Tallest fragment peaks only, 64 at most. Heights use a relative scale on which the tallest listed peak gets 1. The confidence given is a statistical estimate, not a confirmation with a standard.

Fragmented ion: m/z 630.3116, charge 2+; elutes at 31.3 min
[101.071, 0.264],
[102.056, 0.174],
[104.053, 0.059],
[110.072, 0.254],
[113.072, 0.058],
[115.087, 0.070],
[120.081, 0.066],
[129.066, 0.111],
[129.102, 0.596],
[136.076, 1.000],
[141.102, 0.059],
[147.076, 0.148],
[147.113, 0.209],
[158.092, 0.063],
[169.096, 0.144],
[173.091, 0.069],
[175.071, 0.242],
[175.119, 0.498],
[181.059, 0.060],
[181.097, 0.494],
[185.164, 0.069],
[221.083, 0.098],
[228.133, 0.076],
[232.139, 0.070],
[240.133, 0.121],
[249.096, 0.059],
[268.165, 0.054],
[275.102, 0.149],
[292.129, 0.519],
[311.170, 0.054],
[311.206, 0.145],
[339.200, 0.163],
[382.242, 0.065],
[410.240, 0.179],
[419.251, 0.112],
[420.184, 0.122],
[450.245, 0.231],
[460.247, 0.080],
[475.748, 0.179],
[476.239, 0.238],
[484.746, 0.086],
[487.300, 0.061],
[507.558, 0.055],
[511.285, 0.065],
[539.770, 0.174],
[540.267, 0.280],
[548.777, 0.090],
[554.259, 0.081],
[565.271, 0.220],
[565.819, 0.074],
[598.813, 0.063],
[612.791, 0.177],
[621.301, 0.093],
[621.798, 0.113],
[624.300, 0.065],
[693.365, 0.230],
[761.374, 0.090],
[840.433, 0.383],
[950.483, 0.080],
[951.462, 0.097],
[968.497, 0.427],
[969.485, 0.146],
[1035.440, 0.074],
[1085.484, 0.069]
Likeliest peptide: YQQFKDFQR - high, 99%
Mods: none | Molecular formula: C58H82N16O16 | Bond coverage: 7 of 8 | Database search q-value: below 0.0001 | Precursor neutral mass: 1258.609 Da
Annotation: imm. Q = 101.071; imm. F = 120.081; imm. Y = 136.076; y1-NH3 = 158.092; y1 = 175.119; b2-NH3 = 275.102; b2 = 292.129; b3 = 420.184; y3 = 450.245; y7-H2O^2 = 475.748; y7-NH3^2 = 476.239; y7^2 = 484.746; y8-H2O^2 = 539.770; y8-NH3^2 = 540.267; y8^2 = 548.777; y4 = 565.271; p-H2O^2 = 621.301; p-NH3^2 = 621.798; y5 = 693.365; y6 = 840.433; y7-H2O = 950.483; y7-NH3 = 951.462; y7 = 968.497; b8 = 1085.484

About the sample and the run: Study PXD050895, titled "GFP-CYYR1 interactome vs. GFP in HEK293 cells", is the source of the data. Sampled organism(s): Homo sapiens. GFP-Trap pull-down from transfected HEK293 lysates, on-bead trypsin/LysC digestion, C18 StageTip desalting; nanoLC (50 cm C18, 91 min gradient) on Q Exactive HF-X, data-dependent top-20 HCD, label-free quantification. Recorded for this sample: strain: HEK293; material: cell lysate; extract: GFP-Trap affinity pull-down. Proteolysis was carried out with trypsin. Measured on Q Exactive HF-X (HCD).